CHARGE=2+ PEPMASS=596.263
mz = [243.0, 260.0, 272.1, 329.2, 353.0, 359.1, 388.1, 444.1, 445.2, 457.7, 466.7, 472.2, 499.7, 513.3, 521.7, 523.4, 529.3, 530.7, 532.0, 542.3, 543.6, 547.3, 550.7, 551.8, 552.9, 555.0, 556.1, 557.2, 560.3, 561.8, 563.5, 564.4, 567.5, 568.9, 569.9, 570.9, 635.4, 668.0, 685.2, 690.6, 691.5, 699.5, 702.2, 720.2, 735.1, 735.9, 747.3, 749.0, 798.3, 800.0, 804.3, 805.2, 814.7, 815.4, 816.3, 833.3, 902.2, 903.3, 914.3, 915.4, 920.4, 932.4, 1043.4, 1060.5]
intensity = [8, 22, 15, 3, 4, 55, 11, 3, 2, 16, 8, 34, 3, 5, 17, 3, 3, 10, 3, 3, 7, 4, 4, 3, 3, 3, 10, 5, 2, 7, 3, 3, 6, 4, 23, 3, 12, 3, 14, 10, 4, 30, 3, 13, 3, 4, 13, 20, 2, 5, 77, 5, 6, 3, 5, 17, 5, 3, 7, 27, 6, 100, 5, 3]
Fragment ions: y8 = 932.4 | y7 = 804.3 | y3 = 359.1 | y4 = 472.2 | y8-NH3 = 915.4 | b2 = 260.0 | y9-H2O^2 = 521.7 | b7 = 833.3 | y8-H2O^2 = 457.7 | y2 = 272.1 | y6 = 747.3 | b6 = 720.2 | b3 = 388.1 | y9^2 = 530.7 | y8^2 = 466.7 | b2-NH3 = 243.0 | y8-H2O = 914.3 | b8 = 920.4 | b7-NH3 = 816.3 | y9-NH3 = 1043.4 | b8-H2O = 902.2 | y7+i = 805.2 | b6-H2O = 702.2 | y9 = 1060.5
First choice: MQQGC(cam)DISPR
Estimated confidence: confident, 99%
Chemical formula: C46H78N16O17S2
Intensity explained: 66%
Observed mass: 1190.511 Da
Peptide ends: one end was not made by the enzyme
Order not shown by the fragments: C5-D6, P9-R10

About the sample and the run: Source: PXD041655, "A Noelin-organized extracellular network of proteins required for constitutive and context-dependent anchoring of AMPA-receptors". Species in the dataset: Mus musculus and Rattus norvegicus. Sample conditions: method: Orbitrap Elite, nanoLC-MS/MS, CID top-10, positive; genotype: wild type; treatment: affinity purification with anti-GluA1-4 antibody mix. Proteins were digested with trypsin. Fragmentation technique: CID. Fragment masses are of low resolution, good to about 0.5 m/z.